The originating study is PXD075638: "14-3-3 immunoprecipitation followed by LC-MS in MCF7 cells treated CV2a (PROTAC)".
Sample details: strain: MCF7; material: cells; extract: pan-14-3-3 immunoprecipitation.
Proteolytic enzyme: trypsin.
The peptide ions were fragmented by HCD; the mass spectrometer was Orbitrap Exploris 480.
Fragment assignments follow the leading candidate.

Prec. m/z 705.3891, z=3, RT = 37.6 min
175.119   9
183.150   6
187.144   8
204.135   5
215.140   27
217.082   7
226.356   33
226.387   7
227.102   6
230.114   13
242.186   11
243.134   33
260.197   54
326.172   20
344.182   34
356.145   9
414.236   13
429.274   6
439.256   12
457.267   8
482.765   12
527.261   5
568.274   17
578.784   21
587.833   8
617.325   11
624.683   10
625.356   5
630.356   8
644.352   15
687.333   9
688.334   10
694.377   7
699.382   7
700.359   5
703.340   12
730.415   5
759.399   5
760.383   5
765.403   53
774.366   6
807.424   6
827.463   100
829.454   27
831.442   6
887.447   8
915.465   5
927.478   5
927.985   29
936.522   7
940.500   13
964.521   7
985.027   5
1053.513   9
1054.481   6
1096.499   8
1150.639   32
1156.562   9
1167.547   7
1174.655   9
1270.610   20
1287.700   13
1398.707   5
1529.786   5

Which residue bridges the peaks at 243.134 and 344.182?
The separation is 101.048, consistent with threonine (T) at residue mass 101.048.

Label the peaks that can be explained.
  260.20 y2
  617.33 y6
  730.42 y7
  827.46 y8
  414.24 y8++
  964.52 y9
  482.77 y9++
  1174.66 y11
  587.83 y11++
  1529.79 y14
  765.40 y14++
  829.45 y15++
  936.52 y17++
  624.68 y17+++
  243.13 b2
  344.18 b3
  457.27 b4
  940.50 b8
  1150.64 b10
  1287.70 b11
  644.35 b11++
  927.99 b17++
  242.19 y2-H2O
  326.17 b3-H2O
  439.26 b4-H2O
  215.14 a2
  429.27 a4
  699.38 parent-H2O+++
  227.10 int PE
  356.15 int PEE
  568.27 int PIANGD
  703.34 int PEEPLH

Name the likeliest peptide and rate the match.
IETIKPEEPLHPIANGDIK
How sure: secure, 99%